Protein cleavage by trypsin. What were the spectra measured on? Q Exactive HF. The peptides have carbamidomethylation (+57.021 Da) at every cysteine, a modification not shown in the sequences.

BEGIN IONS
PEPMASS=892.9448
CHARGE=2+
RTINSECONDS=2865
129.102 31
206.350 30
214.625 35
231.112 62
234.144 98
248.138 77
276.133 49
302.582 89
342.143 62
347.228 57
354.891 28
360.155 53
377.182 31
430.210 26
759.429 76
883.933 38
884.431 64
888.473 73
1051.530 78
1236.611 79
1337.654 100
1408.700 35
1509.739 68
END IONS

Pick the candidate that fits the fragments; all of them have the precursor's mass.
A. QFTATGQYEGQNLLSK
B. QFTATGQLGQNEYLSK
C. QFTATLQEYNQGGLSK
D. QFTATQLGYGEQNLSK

A, namely QFTATGQYEGQNLLSK.

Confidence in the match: 0.99
Assignments: 129.102 (y1-H2O); 234.144 (y2); 248.138 (a2); 276.133 (b2); 347.228 (y3); 360.155 (b3-NH3); 377.182 (b3); 430.210 (b4-H2O); 759.429 (y7); 883.933 (precursor-H2O++); 884.431 (precursor-NH3++); 888.473 (y8); 1051.530 (y9); 1236.611 (y11); 1337.654 (y12); 1408.700 (y13); 1509.739 (y14)